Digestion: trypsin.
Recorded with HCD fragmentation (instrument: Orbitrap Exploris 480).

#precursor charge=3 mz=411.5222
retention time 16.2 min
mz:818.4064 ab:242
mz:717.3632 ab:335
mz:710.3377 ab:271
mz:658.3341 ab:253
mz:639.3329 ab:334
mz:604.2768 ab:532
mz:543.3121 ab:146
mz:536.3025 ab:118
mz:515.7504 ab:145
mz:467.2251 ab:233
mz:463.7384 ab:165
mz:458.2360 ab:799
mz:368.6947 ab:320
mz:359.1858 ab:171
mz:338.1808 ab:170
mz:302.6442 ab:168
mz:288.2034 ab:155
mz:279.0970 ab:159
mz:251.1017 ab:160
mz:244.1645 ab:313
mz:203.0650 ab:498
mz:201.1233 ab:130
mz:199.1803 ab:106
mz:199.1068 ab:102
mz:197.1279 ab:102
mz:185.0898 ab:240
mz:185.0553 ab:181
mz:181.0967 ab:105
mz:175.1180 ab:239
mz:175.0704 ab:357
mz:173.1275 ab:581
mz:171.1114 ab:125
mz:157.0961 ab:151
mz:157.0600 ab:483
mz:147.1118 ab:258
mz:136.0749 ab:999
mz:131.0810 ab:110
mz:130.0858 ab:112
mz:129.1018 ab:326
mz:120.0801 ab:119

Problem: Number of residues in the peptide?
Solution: Residue count: 10.

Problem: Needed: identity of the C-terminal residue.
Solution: Arginine [R].

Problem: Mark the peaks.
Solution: 136.07 immonium Y, 171.11 int(PT-CO), 175.07 a(2), 175.12 y(1), 181.10 int(PT-H2O), 185.06 b(2)-H2O, 199.11 int(PT), 203.07 b(2), 302.64 y(4)^2+, 338.18 y(2), 359.19 y(5)^2+, 458.24 y(7)^2+, 467.23 y(3), 515.75 y(8)^2+, 604.28 y(4), 717.36 y(5), 818.41 y(6)

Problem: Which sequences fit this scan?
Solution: SDDPTLHEYR 99%

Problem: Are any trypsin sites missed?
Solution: Zero missed sites.

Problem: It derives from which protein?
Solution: SOSS complex subunit A homolog (CELE_Y56A3A.31, A0A1C3NSQ4), residues 155 to 164.

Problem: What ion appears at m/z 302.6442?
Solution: At m/z 302.6442 the ion is y(4)^2+, which denotes the last 4 residues (HEYR), charge 2+.